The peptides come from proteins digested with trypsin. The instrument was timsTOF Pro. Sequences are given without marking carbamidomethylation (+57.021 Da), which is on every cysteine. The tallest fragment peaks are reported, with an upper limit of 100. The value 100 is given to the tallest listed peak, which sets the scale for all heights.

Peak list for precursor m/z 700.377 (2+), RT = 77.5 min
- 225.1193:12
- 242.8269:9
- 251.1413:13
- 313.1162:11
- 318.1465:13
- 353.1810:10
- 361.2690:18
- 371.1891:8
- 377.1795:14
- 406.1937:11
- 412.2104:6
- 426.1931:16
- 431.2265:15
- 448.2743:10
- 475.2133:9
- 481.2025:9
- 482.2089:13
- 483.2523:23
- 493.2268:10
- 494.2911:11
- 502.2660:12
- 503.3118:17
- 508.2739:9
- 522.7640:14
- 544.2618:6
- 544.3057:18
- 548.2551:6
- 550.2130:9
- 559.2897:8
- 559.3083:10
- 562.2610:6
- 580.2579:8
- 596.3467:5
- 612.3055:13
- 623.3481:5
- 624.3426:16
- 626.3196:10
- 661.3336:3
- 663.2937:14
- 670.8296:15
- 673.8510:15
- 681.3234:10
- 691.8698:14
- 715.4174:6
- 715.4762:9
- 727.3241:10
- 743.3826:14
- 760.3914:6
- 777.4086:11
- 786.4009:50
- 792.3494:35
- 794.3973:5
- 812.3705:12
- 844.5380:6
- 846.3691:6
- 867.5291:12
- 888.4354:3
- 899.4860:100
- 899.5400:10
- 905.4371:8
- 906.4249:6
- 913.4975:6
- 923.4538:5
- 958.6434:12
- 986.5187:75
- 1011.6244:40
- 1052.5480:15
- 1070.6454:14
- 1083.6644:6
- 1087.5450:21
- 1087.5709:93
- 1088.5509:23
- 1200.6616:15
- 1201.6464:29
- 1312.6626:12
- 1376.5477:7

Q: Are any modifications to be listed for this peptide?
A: None.

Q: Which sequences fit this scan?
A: AQLTSLYESFIK
Estimated confidence: 99%

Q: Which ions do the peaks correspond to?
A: y4 at 494.2911; y5 at 623.3481; y6 at 786.4009; y7 at 899.4860; y8 at 986.5187; y9 at 1087.5709; y10 at 1200.6616; b7 at 777.4086; b5-H2O at 483.2523; b6-H2O at 596.3467; b7-NH3 at 760.3914; b8-H2O at 888.4354; precursor-NH3 2+ at 691.8698; internal LYE at 406.1937; internal SLYE at 493.2268

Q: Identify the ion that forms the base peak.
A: The signal at m/z 899.4860 corresponds to y7, namely the last 7 residues (LYESFIK), charge 1+.